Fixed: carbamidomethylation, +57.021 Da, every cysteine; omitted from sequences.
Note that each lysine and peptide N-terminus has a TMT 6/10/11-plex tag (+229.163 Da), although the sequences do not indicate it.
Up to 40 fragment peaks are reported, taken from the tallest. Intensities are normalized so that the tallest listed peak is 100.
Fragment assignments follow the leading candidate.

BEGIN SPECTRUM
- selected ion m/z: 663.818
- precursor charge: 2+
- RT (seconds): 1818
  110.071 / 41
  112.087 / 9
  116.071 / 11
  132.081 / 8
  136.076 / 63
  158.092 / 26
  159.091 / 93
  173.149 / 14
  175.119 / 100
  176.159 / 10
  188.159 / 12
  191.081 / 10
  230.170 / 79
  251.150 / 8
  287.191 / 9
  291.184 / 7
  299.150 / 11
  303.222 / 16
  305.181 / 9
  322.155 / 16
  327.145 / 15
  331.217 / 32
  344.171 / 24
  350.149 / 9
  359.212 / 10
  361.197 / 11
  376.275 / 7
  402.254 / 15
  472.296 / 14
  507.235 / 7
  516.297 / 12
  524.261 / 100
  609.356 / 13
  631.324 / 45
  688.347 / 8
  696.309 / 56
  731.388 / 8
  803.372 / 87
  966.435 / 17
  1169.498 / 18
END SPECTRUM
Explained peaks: 175.119: y1 +R, 361.197: y2 +W, 524.261: y3 +Y, 696.309: y5 +GD, 331.217: b1 +T, 402.254: b2 +A, 516.297: b3 +N, 631.324: b4 +D, 688.347: b5 +G, 803.372: b6 +D, 966.435: b7 +Y, 158.092: y1-NH3, 344.171: y2-NH3, 507.235: y3-NH3, 303.222: a1, 322.155: YW-CO internal, 350.149: YW internal, 112.087: immonium R-NH3, 136.076: immonium Y, 159.091: immonium W, 230.170: whole tag
Putative peptide: TANDGDYWR
Match probability: 0.99
Modifications: only the fixed ones
Formula: C55[13C]4H84N15[15N]O19
Calculated monoisotopic mass: 1325.6203 Da
Explained intensity: 78%
Protein match: Inactive carboxypeptidase-like protein X2 (CPXM2, Q8N436)
Protein's organism: Homo sapiens
Residues whose order the peaks leave open: none

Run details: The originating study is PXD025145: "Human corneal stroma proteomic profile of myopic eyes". Sample species: Homo sapiens. Sample details: run type: fraction series; material: corneal stroma tissue (surgical lenticule); clinical group: myopia; tmt channels: low myopia (3 pools) and high myopia (3 pools); fraction: fraction 2. The peptides result from digestion with trypsin. Tandem mass spectra were obtained on Q Exactive by means of HCD fragmentation.